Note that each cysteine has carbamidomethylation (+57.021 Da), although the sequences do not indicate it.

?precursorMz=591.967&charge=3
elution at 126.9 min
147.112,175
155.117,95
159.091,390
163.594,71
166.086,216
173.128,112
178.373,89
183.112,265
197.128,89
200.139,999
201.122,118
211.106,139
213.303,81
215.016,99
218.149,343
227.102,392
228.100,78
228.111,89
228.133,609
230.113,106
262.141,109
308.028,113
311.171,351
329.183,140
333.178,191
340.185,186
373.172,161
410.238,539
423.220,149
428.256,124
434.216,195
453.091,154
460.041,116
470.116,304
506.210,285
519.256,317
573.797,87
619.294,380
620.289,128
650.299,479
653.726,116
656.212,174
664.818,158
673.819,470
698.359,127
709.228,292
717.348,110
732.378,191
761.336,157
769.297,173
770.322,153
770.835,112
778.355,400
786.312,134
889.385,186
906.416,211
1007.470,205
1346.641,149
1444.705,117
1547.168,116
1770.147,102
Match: NLTVPELTQQMWDAK
ID confidence: 0.99
Molecular formula: C78H124N20O25S | Calculated mass: 1772.8767 Da | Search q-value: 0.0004 | Protein's organism: Arabidopsis thaliana | Observed mass: 1772.879 Da
Explained peaks: 147.112 -> y1, 159.091 -> immonium W, 197.128 -> int VP, 200.139 -> a2, 201.122 -> y2-NH3, 211.106 -> b2-NH3, 218.149 -> y2, 227.102 -> int PE, 228.133 -> b2, 230.113 -> int TQ, 311.171 -> b3-H2O, 329.183 -> b3, 333.178 -> y3, 340.185 -> int PEL, 410.238 -> b4-H2O, 428.256 -> b4, 519.256 -> y4, 650.299 -> y5, 664.818 -> y11-H2O^2+, 673.819 -> y11^2+, 761.336 -> y6-NH3, 778.355 -> y6, 889.385 -> y7-NH3, 906.416 -> y7, 1007.470 -> y8, 1346.641 -> y11

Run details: The sample under study is from Arabidopsis thaliana. Purified TPLATE complex crosslinked with DSSO in solution, reduced, alkylated, Trypsin/LysC digested; nanoLC on 50 cm μPAC C18 column, Orbitrap Fusion Lumos data-dependent acquisition with stepped HCD. Proteolytic enzyme: trypsin.